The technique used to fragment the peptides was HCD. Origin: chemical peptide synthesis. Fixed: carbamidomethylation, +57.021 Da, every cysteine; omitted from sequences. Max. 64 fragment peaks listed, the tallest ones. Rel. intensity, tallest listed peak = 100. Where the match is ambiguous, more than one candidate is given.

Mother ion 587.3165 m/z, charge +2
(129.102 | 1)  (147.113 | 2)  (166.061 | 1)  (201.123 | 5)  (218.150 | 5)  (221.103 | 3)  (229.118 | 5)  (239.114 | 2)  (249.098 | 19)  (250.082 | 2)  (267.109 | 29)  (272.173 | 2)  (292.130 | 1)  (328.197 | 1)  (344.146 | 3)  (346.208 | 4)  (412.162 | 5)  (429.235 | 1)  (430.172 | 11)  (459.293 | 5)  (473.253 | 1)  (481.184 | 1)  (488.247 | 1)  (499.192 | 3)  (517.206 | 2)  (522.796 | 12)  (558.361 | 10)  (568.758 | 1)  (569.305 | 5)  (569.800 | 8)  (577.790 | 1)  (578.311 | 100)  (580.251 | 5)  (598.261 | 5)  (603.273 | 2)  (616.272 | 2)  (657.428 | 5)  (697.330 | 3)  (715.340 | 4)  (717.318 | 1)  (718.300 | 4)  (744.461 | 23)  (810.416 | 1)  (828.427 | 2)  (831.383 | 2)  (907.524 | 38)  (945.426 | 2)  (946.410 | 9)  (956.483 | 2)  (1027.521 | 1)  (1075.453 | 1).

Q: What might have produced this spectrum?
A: EHYSVVIQAK (0.99)

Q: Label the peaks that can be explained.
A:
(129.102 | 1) [y1-H2O]  (147.113 | 2) [y1]  (166.061 | 1) [unknown]  (201.123 | 5) [y2-NH3]  (218.150 | 5) [y2]  (221.103 | 3) [unknown]  (229.118 | 5) [unknown]  (239.114 | 2) [a2]  (249.098 | 19) [b2-H2O]  (250.082 | 2) [unknown]  (267.109 | 29) [b2]  (272.173 | 2) [unknown]  (292.130 | 1) [unknown]  (328.197 | 1) [y3-H2O]  (344.146 | 3) [unknown]  (346.208 | 4) [y3]  (412.162 | 5) [b3-H2O]  (429.235 | 1) [unknown]  (430.172 | 11) [b3]  (459.293 | 5) [y4]  (473.253 | 1) [unknown]  (481.184 | 1) [unknown]  (488.247 | 1) [unknown]  (499.192 | 3) [b4-H2O]  (517.206 | 2) [b4]  (522.796 | 12) [y9^2]  (558.361 | 10) [y5]  (568.758 | 1) [unknown]  (569.305 | 5) [unknown]  (569.800 | 8) [unknown]  (577.790 | 1) [unknown]  (578.311 | 100) [p-H2O^2]  (580.251 | 5) [unknown]  (598.261 | 5) [b5-H2O]  (603.273 | 2) [unknown]  (616.272 | 2) [b5]  (657.428 | 5) [y6]  (697.330 | 3) [b6-H2O]  (715.340 | 4) [b6]  (717.318 | 1) [unknown]  (718.300 | 4) [unknown]  (744.461 | 23) [y7]  (810.416 | 1) [b7-H2O]  (828.427 | 2) [b7]  (831.383 | 2) [unknown]  (907.524 | 38) [y8]  (945.426 | 2) [unknown]  (946.410 | 9) [unknown]  (956.483 | 2) [b8]  (1027.521 | 1) [b9]  (1075.453 | 1) [unknown].

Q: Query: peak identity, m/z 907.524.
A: m/z 907.524 represents y8, namely the last 8 residues (YSVVIQAK), charge 1+.

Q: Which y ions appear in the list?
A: y1, y2, y3, y4, y5, y6, y7, y8 and y9.